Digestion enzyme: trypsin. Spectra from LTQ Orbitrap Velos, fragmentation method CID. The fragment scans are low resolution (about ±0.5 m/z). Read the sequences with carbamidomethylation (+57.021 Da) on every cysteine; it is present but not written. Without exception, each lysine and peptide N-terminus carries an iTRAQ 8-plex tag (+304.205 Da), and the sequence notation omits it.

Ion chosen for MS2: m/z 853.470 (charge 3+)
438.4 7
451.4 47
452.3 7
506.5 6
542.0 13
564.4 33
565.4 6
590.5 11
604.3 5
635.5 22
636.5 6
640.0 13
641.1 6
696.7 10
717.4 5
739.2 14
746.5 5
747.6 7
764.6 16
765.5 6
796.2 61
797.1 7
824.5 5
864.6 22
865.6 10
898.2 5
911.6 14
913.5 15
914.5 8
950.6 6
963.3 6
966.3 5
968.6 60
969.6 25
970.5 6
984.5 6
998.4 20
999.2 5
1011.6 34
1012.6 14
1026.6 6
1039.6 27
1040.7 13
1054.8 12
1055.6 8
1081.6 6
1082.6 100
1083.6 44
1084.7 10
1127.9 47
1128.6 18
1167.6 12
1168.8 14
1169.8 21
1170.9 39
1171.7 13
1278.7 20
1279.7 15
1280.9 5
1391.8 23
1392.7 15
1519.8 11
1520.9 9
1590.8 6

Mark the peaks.
1082.6 -> b7, 796.2 -> b12(2+), 968.6 -> y6, 451.4 -> y1, 1083.6 -> b7 isotope, 1011.6 -> b6, 564.4 -> y2, 1039.6 -> y7, 969.6 -> y6 isotope, 1391.8 -> b10, 635.5 -> y3, 864.6 -> b5, 998.4 -> b16(2+), 1278.7 -> b9, 764.6 -> y4, 1279.7 -> b9 isotope, 1392.7 -> b10 isotope, 911.6 -> y5, 739.2 -> y11(2+), 542.0 -> b7(2+), 1040.7 -> y7 isotope, 640.0 -> b9(2+), 1167.6 -> y8, 1519.8 -> b11, 590.5 -> b8(2+), 865.6 -> b5 isotope, 696.7 -> b10(2+), 1520.9 -> b11 isotope, 452.3 -> y1 isotope, 636.5 -> y3 isotope, 950.6 -> y6-18, 565.4 -> y2 isotope, 1590.8 -> b12, 824.5 -> b13(2+), 746.5 -> y4-18

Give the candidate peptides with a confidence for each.
ETETVFAPVIQAGM[Oxidation]EALK
Assignment confidence: 99%